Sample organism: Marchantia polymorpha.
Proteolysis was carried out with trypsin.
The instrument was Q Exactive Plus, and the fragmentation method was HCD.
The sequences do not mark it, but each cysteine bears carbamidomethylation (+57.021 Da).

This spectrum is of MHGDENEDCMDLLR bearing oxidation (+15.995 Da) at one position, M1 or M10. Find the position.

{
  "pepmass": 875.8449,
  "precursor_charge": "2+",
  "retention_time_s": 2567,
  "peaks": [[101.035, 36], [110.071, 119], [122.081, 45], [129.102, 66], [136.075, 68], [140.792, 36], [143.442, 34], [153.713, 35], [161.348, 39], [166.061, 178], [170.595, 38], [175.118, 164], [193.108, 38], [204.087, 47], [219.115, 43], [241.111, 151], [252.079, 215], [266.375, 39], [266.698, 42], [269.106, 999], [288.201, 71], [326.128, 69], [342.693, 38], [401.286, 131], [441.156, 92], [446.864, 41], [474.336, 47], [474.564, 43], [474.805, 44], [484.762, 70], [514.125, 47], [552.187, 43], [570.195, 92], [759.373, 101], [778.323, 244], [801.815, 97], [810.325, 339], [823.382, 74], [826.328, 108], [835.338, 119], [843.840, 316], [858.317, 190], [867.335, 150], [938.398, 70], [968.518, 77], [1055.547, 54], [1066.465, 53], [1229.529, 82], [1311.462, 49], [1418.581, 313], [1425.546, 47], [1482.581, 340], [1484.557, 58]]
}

b2 at 269.106, y13 2+ at 810.325 and y12 at 1482.581 will fit M10 but will not fit M1. The modification is assigned to M10: MHGDENEDCM[Oxidation]DLLR.

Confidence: near certain
Peaks accounted for: H immonium (110.071) | y1 (175.118) | a2 (241.111) | b2 (269.106) | y2 (288.201) | b3 (326.128) | y3 (401.286) | b4 (441.156) | b5-H2O (552.187) | b5 (570.195) | y13-CH4SO 2+ (778.323) | y13-NH3 2+ (801.815) | y13 2+ (810.325) | y6 (823.382) | parent-CH4SO 2+ (843.840) | parent-NH3 2+ (867.335) | y7 (938.398) | y12-CH4SO (1418.581) | y11 (1425.546) | y12 (1482.581)